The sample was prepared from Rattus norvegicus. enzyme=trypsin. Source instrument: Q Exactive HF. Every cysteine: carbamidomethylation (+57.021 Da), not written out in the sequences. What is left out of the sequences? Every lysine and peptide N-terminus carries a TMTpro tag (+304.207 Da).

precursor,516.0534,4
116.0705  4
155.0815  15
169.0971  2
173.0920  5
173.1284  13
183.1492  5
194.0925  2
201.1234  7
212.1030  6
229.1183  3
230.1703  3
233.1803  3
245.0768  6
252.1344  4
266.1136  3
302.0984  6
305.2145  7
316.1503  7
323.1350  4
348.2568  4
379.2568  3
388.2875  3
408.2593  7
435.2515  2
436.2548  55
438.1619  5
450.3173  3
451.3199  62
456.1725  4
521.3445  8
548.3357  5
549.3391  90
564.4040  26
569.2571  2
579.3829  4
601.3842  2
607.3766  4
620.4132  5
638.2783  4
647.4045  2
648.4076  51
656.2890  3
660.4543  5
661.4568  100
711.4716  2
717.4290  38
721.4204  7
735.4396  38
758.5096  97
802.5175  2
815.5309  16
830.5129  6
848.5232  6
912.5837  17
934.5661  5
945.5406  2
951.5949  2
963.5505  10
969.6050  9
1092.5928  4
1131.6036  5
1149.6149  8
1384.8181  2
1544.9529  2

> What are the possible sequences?
1) MLVSLDEGPGPPIK [99%]

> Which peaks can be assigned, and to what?
155.0815,int. GP
173.1284,int. SL-CO
201.1234,int. SL
212.1030,int. GPG
229.1183,int. LD
245.0768,int. DE
252.1344,int. PGP
302.0984,int. DEG
305.2145,cleaved tag
316.1503,int. SLD
408.2593,a1
436.2548,b1
451.3199,y1
521.3445,a2
549.3391,b2
564.4040,y2
620.4132,a3
648.4076,b3
661.4568,y3
717.4290,b4-H2O
735.4396,b4
758.5096,y4
815.5309,y5
830.5129,b5-H2O
848.5232,b5
912.5837,y6
945.5406,b6-H2O
963.5505,b6
969.6050,y7
1092.5928,b7
1131.6036,b8-H2O
1149.6149,b8

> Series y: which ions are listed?
y1, y2, y3, y4, y5, y6 and y7.

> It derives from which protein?
ubiquitinyl hydrolase 1 (Usp9x, A0A0G2K2C7), residues 2211 to 2224; number of other genes with the same peptide: 1.

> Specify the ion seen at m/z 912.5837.
The peak at m/z 912.5837 belongs to y6, i.e. the last 6 residues (PGPPIK), charge 1+.